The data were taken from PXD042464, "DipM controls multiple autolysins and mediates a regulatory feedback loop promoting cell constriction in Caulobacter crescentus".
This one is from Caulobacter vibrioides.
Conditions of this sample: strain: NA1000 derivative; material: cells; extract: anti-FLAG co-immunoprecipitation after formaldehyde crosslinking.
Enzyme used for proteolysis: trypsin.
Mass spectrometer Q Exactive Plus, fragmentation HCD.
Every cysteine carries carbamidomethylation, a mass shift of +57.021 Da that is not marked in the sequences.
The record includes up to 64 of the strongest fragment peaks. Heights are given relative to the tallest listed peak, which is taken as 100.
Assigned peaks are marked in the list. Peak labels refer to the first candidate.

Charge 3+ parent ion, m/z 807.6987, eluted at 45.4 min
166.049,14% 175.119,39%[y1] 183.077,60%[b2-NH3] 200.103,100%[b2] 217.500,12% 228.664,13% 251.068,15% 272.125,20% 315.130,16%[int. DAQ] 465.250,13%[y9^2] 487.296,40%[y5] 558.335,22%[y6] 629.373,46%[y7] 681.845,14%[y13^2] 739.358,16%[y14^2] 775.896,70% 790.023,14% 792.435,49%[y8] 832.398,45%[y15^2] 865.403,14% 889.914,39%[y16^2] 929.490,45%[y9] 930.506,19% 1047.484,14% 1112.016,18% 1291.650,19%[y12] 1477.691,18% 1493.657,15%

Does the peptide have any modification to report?
No, none to report.

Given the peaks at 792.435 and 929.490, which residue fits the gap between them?
A difference of 137.055 is observed; it matches histidine (H), residue mass 137.059.

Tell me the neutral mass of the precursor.
2420.074 Da; that is (m/z − 1.00728) times 3.

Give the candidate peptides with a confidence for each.
AQEDAQDWDASFQHYAAGAAIR
Reliability: 0.99

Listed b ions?
b2.

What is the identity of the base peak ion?
The annotation at m/z 200.103 is b2, which stands for the first 2 residues (AQ), charge 1+.

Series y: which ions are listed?
y1, y5, y6, y7, y8, y9, y12, y13, y14, y15 and y16.